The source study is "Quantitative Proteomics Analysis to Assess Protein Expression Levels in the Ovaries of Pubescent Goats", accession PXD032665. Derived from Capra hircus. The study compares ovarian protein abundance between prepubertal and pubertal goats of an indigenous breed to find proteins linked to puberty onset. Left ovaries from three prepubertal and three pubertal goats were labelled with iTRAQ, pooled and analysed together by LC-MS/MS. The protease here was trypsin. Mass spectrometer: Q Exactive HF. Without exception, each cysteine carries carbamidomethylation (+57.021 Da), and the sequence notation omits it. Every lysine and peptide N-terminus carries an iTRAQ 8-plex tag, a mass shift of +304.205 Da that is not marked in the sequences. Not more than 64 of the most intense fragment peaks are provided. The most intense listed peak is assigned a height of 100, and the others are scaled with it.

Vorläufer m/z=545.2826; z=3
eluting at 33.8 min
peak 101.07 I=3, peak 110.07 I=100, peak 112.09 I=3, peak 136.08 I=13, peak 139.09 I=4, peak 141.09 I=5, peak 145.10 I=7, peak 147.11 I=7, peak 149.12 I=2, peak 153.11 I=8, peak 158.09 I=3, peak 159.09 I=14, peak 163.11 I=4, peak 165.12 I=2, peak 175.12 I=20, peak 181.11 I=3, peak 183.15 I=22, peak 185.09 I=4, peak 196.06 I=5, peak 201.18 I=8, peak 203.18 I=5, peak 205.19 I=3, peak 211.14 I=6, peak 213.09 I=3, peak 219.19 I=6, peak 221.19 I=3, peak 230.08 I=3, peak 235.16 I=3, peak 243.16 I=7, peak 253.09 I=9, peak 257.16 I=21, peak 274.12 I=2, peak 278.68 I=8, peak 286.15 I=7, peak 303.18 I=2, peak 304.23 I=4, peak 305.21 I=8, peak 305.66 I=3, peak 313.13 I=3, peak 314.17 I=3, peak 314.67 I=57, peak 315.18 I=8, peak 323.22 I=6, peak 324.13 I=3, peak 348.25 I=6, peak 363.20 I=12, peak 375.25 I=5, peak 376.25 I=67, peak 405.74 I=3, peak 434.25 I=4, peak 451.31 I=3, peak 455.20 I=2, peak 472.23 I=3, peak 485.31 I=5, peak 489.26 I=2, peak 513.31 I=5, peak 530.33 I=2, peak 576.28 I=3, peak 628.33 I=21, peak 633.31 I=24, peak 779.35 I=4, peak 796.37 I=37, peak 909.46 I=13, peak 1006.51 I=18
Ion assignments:
| m/z | ion |
|---|---|
| 175.12 | y1 +R |
| 303.18 | y2 +Q |
| 489.26 | y3 +W |
| 576.28 | y4 +S |
| 633.31 | y5 +G |
| 796.37 | y6 +Y |
| 909.46 | y7 +L |
| 1006.51 | y8 +P |
| 376.25 | b1 +A |
| 513.31 | b2 +H |
| 257.16 | b2²⁺ |
| 628.33 | b3 +D |
| 314.67 | b3²⁺ |
| 363.20 | b4²⁺ +P |
| 158.09 | y1-NH3 |
| 286.15 | y2-NH3 |
| 472.23 | y3-NH3 |
| 779.35 | y6-NH3 |
| 305.66 | b3-H2O²⁺ |
| 348.25 | a1 |
| 485.31 | a2 |
| 183.15 | internal PL-CO |
| 185.09 | internal DP-CO |
| 211.14 | internal PL |
| 213.09 | internal DP |
| 253.09 | internal HD |
| 274.12 | internal SW |
| 101.07 | immonium Q |
| 110.07 | immonium H |
| 112.09 | immonium R-NH3 |
| 136.08 | immonium Y |
| 159.09 | immonium W |
Match: AHDPLYGSWQR
Chance of being right: 99%
PTMs: only the fixed ones
Elemental formula: C67[13C]7H108N21[15N]O20
Precursor error: -3.4 ppm
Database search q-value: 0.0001
Precursor neutral mass: 1632.826 Da